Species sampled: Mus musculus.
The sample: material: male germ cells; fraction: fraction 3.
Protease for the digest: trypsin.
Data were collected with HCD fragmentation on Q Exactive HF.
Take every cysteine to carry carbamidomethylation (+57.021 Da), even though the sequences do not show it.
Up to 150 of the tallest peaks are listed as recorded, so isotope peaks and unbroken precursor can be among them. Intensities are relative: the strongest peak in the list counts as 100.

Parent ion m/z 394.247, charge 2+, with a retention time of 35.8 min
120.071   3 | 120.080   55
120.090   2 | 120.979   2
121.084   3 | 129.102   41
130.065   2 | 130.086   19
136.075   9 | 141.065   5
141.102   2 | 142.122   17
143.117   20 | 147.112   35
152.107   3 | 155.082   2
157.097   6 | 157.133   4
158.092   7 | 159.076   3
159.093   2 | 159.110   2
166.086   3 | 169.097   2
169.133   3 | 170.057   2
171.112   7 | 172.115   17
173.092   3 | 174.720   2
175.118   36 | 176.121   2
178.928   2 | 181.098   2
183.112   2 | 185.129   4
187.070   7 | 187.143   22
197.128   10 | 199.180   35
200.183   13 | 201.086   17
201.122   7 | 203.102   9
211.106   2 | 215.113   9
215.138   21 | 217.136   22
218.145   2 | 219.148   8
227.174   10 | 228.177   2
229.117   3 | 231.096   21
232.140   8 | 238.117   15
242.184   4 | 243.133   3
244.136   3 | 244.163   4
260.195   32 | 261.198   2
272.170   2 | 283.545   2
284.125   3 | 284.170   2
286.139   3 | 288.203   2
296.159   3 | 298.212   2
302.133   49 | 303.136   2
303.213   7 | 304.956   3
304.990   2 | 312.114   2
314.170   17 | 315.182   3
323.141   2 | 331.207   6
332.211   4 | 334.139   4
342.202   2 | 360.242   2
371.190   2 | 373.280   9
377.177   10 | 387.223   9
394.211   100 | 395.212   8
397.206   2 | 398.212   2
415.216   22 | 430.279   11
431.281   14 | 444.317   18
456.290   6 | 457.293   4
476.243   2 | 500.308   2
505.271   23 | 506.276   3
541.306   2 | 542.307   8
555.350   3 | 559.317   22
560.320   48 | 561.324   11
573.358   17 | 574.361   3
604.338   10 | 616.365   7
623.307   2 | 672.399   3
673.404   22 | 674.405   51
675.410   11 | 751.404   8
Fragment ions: y1+ +K = 147.112 | y2+ +L = 260.195 | y3+ +I = 373.280 | y4+ +A = 444.317 | y5+ +E = 573.358 | y6+ +T = 674.405 | b2+ +LT = 215.138 | b4+ +EA = 415.216 | y1-H2O+ = 129.102 | y1-NH3+ = 130.086 | y2-H2O+ = 242.184 | y5-H2O+ = 555.350 | b2-H2O+ = 197.128 | b4-H2O+ = 397.206 | a2+ = 187.143 | a4+ = 387.223 | int(TEA-H2O) = 284.125 | int(EAI-H2O) = 296.159 | int(AIL) = 298.212 | int(TEA) = 302.133 | int(EAI) = 314.170 | y2+ iso1 = 261.198 | int(TEA) iso1 = 303.136 | y5+ iso1 = 574.361 | y6+ iso1 = 675.410
Peptide: LTEAILK
ID confidence: 0.60
Alternative assignments: ITEALLK (0.20); ITEALIK (0.20)
The sequence fits with Ile and with Leu.